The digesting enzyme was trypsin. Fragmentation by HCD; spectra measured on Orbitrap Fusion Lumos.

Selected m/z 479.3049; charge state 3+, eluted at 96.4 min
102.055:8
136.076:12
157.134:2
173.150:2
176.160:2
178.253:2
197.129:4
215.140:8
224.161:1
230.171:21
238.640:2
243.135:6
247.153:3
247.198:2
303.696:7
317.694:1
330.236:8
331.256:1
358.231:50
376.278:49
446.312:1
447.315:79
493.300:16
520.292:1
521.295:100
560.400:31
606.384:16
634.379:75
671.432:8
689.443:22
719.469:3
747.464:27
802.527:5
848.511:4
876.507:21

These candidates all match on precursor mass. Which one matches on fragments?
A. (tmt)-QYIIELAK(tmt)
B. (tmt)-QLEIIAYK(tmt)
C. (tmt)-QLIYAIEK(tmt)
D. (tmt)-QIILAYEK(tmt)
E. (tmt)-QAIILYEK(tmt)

Chosen: A ((tmt)-QYIIELAK(tmt)). b and y ions matched in the spectrum: 11 for A, 2 for B, 4 for C, 2 for D and 2 for E.

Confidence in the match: very high, 99%
Fragment annotation: 521.295 b2, 447.315 y2, 634.379 b3, 358.231 b1, 376.278 y1, 560.400 y3, 747.464 b4, 689.443 y4, 876.507 b5, 230.171 whole tag, 493.300 a2, 606.384 a3, 136.076 imm Y, 215.140 IE-CO internal, 671.432 y4-H2O, 330.236 a1, 102.055 imm E, 243.135 IE internal, 802.527 y5, 848.511 a5, 719.469 a4, 224.161 y2++